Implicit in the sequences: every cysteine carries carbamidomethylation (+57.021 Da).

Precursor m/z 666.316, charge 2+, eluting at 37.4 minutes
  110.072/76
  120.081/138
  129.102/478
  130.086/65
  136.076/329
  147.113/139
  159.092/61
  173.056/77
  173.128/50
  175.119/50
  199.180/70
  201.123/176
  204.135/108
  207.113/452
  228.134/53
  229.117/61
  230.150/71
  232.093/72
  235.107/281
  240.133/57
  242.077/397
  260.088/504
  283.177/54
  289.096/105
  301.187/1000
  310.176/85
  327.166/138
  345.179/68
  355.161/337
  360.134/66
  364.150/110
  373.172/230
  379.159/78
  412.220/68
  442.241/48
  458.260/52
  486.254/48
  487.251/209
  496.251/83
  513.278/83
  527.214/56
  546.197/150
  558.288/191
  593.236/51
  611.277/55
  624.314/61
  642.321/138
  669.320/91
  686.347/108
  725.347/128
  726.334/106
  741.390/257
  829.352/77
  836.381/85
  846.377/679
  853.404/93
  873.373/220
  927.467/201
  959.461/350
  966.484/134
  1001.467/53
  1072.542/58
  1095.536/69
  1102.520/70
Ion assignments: y1 +K = 147.113; y2 +G = 204.135; y3 +P = 301.187; y5 +GE = 487.251; y6 +A = 558.288; y7 +Q = 686.347; y8 +C = 846.377; y9 +I = 959.461; y10 +L = 1072.542; b2 +DG = 173.056; b3 +S = 260.088; b4 +L = 373.172; b5 +I = 486.254; y1-H2O = 129.102; y1-NH3 = 130.086; y3-H2O = 283.177; y4-H2O = 412.220; y7-NH3 = 669.320; y8-NH3 = 829.352; b3-H2O = 242.077; b4-H2O = 355.161; a3 = 232.093; a4 = 345.179; a5 = 458.260; int. SL-CO = 173.128; int. SL = 201.123; int. CQ = 289.096; int. CQA = 360.134
Candidate: DGSLICQAGEPGK, probability 0.99
Elemental formula: C54H90N16O21S
Calculated monoisotopic mass: 1330.6187 Da
Bonds covered: 10 of 12
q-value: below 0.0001
Protein's organism: Mus musculus
Precursor neutral mass: 1330.617 Da
Residues the ladder does not order: D1-G2, G9-E10

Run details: The sample comes from Mus musculus. Proteins were cut into peptides with trypsin. MS/MS on Q Exactive HF, fragmentation by HCD.